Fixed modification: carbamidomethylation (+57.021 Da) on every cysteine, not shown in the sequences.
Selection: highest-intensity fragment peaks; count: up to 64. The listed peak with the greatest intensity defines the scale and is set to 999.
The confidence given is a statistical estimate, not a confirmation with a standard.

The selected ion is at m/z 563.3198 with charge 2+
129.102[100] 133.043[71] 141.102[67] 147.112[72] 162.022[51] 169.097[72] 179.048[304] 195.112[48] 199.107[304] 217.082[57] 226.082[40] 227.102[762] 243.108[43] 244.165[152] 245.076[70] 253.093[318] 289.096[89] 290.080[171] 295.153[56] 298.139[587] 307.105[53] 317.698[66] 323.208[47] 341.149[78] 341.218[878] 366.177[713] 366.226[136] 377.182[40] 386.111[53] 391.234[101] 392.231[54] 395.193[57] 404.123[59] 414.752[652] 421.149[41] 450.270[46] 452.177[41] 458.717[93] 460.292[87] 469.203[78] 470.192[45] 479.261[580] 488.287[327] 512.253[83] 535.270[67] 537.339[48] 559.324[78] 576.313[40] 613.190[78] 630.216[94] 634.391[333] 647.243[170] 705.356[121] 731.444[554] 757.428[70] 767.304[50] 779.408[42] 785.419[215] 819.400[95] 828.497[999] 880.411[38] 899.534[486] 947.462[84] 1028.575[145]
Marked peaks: 129.10 y1-H2O | 141.10 internal AP-CO | 147.11 y1 | 169.10 internal AP | 195.11 internal PP | 199.11 a2 | 227.10 b2 | 244.17 y2 | 298.14 b3 | 317.70 y6^2+ | 323.21 y3-H2O | 341.22 y3 | 366.23 y7^2+ | 377.18 b4-H2O | 391.23 internal PPPV | 392.23 internal PPPV 13C | 395.19 b4 | 414.75 y8^2+ | 450.27 y9^2+ | 488.29 internal PPPPV | 537.34 y5 | 634.39 y6 | 731.44 y7 | 757.43 a8 | 785.42 b8 | 828.50 y8 | 899.53 y9 | 1028.58 y10
Best match: PEAPPPPVPPK
Match probability: 0.99
Next best: none found
Mods: none; Elemental formula: C54H84N12O14; Share of listed intensity explained: 64%; Stretches of unproven order: P7-V8

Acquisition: The fragmentation method was HCD, and the measurements were made on Orbitrap Fusion ETD. These are synthetic peptides, not a digest.